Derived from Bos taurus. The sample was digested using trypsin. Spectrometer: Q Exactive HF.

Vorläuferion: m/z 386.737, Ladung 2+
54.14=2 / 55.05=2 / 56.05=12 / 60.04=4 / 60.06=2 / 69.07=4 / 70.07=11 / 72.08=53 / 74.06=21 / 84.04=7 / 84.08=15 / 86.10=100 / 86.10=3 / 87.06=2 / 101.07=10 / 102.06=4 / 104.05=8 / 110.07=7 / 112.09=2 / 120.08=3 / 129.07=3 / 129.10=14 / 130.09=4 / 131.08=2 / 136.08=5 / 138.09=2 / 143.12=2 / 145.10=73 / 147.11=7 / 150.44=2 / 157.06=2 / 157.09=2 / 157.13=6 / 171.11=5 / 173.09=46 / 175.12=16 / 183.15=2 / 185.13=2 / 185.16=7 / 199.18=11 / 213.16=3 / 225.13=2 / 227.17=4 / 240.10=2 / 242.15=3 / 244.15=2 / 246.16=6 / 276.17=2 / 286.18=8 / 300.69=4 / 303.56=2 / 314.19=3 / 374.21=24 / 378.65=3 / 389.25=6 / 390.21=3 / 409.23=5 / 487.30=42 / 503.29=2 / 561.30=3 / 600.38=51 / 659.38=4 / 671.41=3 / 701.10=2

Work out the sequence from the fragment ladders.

A neutral mass of 771.459 Da follows from the precursor at m/z 386.737 with charge 2+.

The y-ion series, read from the C-terminus, with a start of 19.018 (water plus a proton):
y1 175.12: +156.10 = R
y2 246.16: +71.04 = A
y3 374.21: +128.05 = Q
y4 487.30: +113.09 = L/I
y5 600.38: +113.08 = L/I
Taking the last y ion from MH+ leaves 172.09 = a gap that may be A + T (this step gives no order)

b series, N-terminal end first, starting from the mass of a proton (1.007):
b2 173.09: +172.08 = a gap that may be A + T (this step gives no order)
b3 286.18: +113.09 = L/I

What the steps support is (172.08 Da)LLQAR; they leave the rest open. L is written for L/I.

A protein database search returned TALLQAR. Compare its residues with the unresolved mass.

- TA: calculated 172.085, observed 172.08
Total: 771.460 Da calculated, 771.459 Da from the precursor.

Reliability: 0.99
Identified fragments: a1 at 74.06, imm. Q-NH3 at 84.04, imm. L/I at 86.10, imm. Q at 101.07, imm. R-NH3 at 112.09, a2 at 145.10, internal-AL-CO at 157.13, b2 at 173.09, y1 at 175.12, internal-AL at 185.13, internal-LL-CO at 199.18, internal-LL at 227.17, internal-LQ at 242.15, y4 2+ at 244.15, y2 at 246.16, b3 at 286.18, y5 2+ at 300.69, y3 at 374.21, y4 at 487.30, y5 at 600.38